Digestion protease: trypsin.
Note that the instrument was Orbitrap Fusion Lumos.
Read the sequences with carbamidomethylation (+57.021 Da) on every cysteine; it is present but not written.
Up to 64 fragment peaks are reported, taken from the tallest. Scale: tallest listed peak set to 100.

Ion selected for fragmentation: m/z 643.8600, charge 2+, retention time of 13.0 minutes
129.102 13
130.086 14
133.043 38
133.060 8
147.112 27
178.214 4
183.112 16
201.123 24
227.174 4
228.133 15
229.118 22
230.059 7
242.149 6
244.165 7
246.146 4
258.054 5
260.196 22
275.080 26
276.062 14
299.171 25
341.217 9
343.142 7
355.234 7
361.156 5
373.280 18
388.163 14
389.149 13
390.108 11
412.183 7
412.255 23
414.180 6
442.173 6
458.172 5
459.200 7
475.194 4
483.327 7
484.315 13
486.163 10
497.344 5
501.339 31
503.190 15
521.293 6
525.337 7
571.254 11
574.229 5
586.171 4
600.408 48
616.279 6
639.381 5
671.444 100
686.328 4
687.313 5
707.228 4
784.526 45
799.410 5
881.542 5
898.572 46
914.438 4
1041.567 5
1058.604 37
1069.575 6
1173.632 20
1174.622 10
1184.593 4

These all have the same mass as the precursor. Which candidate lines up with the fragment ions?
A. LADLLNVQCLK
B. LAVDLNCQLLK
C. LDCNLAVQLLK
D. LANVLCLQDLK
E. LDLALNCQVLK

Option C.

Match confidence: 99%
Labelled peaks: y6 = 671.444, y5 = 600.408, y8 = 898.572, y7 = 784.526, imm. C(cam) = 133.043, y9 = 1058.604, y4 = 501.339, y1 = 147.112, internal-CN = 275.080, internal-NLA = 299.171, a2 = 201.123, internal-LAVQ = 412.255, b2 = 229.118, y2 = 260.196, y10 = 1173.632, y3 = 373.280, internal-NL = 228.133, b4 = 503.190, y1-NH3 = 130.086, internal-CNL = 388.163, internal-DC = 276.062, y1-H2O = 129.102, b3 = 389.149, y4-NH3 = 484.315, internal-DCN = 390.108, b4-NH3 = 486.163, internal-VQL = 341.217, internal-CNLA = 459.200, internal-QLL = 355.234, y4-H2O = 483.327, b5 = 616.279, internal-QL = 242.149, y9-NH3^2 = 521.293, y9-NH3 = 1041.567, y8-NH3 = 881.542, a3 = 361.156, b6 = 687.313, b8 = 914.438, internal-LL = 227.174, a4 = 475.194